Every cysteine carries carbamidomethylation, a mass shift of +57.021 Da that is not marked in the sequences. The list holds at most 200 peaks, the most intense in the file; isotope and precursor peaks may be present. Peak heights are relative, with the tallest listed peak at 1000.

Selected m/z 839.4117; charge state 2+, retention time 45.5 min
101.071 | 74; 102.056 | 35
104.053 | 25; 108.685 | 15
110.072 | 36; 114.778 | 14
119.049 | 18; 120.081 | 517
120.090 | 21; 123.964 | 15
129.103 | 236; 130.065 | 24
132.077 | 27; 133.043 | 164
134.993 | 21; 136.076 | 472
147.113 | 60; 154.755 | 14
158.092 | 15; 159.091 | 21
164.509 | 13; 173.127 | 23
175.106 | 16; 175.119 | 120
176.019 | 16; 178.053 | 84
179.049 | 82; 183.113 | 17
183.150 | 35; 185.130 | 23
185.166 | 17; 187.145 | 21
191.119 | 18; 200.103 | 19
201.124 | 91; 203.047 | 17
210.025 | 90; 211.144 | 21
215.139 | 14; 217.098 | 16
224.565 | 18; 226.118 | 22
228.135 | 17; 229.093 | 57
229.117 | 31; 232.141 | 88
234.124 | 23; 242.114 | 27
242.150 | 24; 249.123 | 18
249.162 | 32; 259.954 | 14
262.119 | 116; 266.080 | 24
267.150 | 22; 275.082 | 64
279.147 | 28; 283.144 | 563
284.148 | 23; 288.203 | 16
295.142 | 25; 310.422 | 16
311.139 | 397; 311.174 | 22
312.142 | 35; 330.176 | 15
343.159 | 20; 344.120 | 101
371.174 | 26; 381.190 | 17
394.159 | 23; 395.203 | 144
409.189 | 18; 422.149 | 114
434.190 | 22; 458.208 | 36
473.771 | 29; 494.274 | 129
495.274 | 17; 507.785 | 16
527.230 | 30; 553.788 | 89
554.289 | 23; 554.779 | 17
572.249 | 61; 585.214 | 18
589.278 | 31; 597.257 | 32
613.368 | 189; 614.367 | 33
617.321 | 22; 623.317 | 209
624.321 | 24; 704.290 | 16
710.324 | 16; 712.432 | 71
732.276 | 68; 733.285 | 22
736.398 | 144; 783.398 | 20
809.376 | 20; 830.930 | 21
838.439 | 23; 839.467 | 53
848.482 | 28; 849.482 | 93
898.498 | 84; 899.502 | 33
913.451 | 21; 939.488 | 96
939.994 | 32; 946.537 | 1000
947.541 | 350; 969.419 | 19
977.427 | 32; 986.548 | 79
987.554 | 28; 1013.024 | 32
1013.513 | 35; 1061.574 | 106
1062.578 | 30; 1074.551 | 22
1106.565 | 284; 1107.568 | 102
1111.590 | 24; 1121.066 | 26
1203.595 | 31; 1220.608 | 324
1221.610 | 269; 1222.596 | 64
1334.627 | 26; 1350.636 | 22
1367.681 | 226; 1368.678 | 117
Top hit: YFFNCPIIEVYGR, probability 0.99
Formula: C80H112N18O20S
Monoisotopic mass: 1676.8021 Da
Error: +4.0 ppm
Explained intensity: 69%
Protein match: ATP-dependent RNA helicase A (DHX9, Q08211)
Peak annotations:
mz,ion
175.119,y(1)
232.141,y(2)
395.203,y(3)
494.274,y(4)
623.317,y(5)
736.398,y(6)
849.482,y(7)
946.537,y(8)
473.771,y(8)^2
1106.565,y(9)
553.788,y(9)^2
1220.608,y(10)
1367.681,y(11)
311.139,b(2)
458.208,b(3)
572.249,b(4)
732.276,b(5)
158.092,y(1)-NH3
1203.595,y(10)-NH3
283.144,a(2)
704.290,a(5)
183.150,internal PI-CO
201.124,internal EV-CO
211.144,internal PI
229.117,internal EV
234.124,internal FN-CO
262.119,internal FN
267.150,internal FF-CO
275.082,internal NC
295.142,internal FF
371.174,internal CPI
409.189,internal FFN
422.149,internal FNC
102.056,immonium E
120.081,immonium F
133.043,immonium C(cam)
136.076,immonium Y
284.148,a(2) M+1
312.142,b(2) M+1
495.274,y(4) M+1
554.289,y(9)^2 M+1
624.321,y(5) M+1
733.285,b(5) M+1
947.541,y(8) M+1
1107.568,y(9) M+1
1221.610,y(10) M+1
1368.678,y(11) M+1

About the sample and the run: Species sampled: Homo sapiens. Sample details: strain: HUVEC; material: endothelial cell lysate immunoprecipitate; treatment: untreated; time: 0 min; method: nanoLC-MS/MS Q Exactive, label-free DDA. How were the ions fragmented? By HCD.